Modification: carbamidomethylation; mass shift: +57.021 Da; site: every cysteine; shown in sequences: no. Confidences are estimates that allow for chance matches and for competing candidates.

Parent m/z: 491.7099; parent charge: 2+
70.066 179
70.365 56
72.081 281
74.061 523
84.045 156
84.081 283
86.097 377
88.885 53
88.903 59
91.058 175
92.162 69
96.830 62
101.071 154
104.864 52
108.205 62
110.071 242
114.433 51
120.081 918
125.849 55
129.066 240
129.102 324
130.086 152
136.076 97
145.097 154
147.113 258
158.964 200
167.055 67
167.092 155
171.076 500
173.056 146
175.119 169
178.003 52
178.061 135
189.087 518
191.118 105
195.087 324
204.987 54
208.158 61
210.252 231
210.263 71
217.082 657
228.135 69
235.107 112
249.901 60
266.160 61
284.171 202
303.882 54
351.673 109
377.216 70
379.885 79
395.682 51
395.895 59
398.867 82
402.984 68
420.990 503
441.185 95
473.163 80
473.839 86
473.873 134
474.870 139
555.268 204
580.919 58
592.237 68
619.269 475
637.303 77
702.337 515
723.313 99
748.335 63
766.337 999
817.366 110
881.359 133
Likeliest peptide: TDFGMM[+15.9949]HK (low) or TDFGM[+15.9949]MHK (low)
Same sequence; the site is what is uncertain.
Source protein: Glycosyl transferase (NCAV_0347, A0A2K5APG3)
Matched peaks for the leading candidate:
y1 +K: 147.113
y2 +H: 284.171
y5 +GMM[+15.9949]: 619.269
y6 +F: 766.337
y7 +D: 881.359
y7²⁺: 441.185
b2 +TD: 217.082
y1-H2O: 129.102
y1-NH3: 130.086
y2-H2O: 266.160
y5-CH4SO: 555.268
y6-CH4SO: 702.337
y7-CH4SO: 817.366
a1: 74.061
a2: 189.087
int. GMM[+15.9949]H: 473.163
imm(K-NH3): 84.081
imm(H): 110.071
imm(F): 120.081

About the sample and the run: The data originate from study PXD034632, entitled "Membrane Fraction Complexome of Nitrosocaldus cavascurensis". The sample comes from Candidatus Nitrosocaldus cavascurensis. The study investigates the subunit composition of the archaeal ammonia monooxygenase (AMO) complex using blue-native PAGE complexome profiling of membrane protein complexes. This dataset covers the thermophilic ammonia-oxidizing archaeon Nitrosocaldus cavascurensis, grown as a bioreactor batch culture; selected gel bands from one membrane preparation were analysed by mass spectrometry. Experimental condition: material: cell membrane fraction; medium: freshwater medium with 1 mM ammonium chloride and 1 mM pyruvate; setting: bioreactor batch culture at 68 °C, pH 7.0; extract: n-dodecyl-beta-D-maltoside solubilized membrane proteins, blue-native PAGE gel bands. The protein sample was treated with trypsin for digestion. Instrument: Q Exactive HF. These are deconvoluted peaks, so an ion of higher charge, the precursor included, can appear at its 1+ m/z.